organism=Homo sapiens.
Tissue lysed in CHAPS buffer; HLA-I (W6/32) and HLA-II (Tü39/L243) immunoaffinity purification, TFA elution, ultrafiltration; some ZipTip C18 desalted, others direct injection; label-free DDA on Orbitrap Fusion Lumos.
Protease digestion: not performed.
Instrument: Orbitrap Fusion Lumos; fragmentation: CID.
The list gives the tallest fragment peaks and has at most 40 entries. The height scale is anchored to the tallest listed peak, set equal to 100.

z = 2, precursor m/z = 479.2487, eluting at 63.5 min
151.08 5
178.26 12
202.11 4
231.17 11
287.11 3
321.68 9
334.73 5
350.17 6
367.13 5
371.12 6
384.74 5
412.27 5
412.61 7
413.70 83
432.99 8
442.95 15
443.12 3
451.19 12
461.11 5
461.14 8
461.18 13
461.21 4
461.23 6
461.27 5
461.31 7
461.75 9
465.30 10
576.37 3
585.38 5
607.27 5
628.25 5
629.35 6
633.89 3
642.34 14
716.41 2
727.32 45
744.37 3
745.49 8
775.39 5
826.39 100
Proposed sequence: NVDPDSVVL
Assignment confidence: high
Modified residues: none; Formula: C41H68N10O16; Monoisotopic mass: 956.4815 Da; Precursor mass error: +1.4 ppm; Matched intensity: 36%; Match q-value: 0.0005; Species: Homo sapiens; Observed mass: 956.483 Da
Assigned peaks:
151.08 5 unknown
178.26 12 unknown
202.11 4 unknown
231.17 11 y2
287.11 3 unknown
321.68 9 unknown
334.73 5 unknown
350.17 6 unknown
367.13 5 unknown
371.12 6 unknown
384.74 5 unknown
412.27 5 unknown
412.61 7 unknown
413.70 83 unknown
432.99 8 unknown
442.95 15 unknown
443.12 3 unknown
451.19 12 unknown
461.11 5 unknown
461.14 8 unknown
461.18 13 unknown
461.21 4 unknown
461.23 6 unknown
461.27 5 unknown
461.31 7 unknown
461.75 9 unknown
465.30 10 unknown
576.37 3 unknown
585.38 5 unknown
607.27 5 unknown
628.25 5 b6
629.35 6 y6
633.89 3 unknown
642.34 14 unknown
716.41 2 unknown
727.32 45 b7
744.37 3 y7
745.49 8 unknown
775.39 5 unknown
826.39 100 b8